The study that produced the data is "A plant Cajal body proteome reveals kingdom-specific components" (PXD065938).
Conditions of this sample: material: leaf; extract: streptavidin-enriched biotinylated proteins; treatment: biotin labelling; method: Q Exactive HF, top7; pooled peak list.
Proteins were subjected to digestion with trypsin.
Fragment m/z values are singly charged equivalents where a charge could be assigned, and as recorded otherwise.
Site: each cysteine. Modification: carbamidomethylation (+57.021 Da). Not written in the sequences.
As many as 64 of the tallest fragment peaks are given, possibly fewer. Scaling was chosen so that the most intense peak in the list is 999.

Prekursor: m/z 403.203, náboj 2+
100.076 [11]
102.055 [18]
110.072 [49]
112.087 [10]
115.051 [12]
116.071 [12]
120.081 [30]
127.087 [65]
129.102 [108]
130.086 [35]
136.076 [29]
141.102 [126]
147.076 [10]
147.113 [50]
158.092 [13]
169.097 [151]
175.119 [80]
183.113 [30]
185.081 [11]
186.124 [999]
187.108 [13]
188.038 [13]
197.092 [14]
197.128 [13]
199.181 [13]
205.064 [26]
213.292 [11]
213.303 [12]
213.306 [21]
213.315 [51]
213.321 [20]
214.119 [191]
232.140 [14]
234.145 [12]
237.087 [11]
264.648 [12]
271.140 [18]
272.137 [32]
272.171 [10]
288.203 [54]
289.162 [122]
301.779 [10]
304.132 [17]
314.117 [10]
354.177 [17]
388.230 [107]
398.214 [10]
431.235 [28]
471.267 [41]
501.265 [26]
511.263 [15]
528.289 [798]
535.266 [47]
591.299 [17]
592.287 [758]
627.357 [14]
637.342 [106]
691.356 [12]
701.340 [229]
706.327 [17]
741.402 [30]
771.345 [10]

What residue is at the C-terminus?
Arginine, symbol R.

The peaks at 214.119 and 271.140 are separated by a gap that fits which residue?
The interval measures 57.021 and matches glycine (G), residue mass 57.021.

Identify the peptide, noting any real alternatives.
NVGM(ox)VGGR [99%]

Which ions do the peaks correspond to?
175.119 = y_1; 232.140 = y_2; 289.162 = y_3; 388.230 = y_4; 535.266 = y_5; 592.287 = y_6; 691.356 = y_7; 214.119 = b_2; 271.140 = b_3; 158.092 = y_1-NH3; 272.137 = y_3-NH3; 471.267 = y_5-CH4SO; 528.289 = y_6-CH4SO; 627.357 = y_7-CH4SO; 197.092 = b_2-NH3; 354.177 = b_4-CH4SO; 186.124 = a_2; 115.051 = int(GG); 205.064 = int(GM(ox)); 304.132 = int(VGM(ox)); 112.087 = imm R-NH3

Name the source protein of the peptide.
U1 small nuclear ribonucleoprotein A-like isoform X1 (LOC104225820, A0A1U7WFH3, Nicotiana sylvestris), residues 115 to 122; it is shared, with other genes numbering 1.

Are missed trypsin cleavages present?
There are none.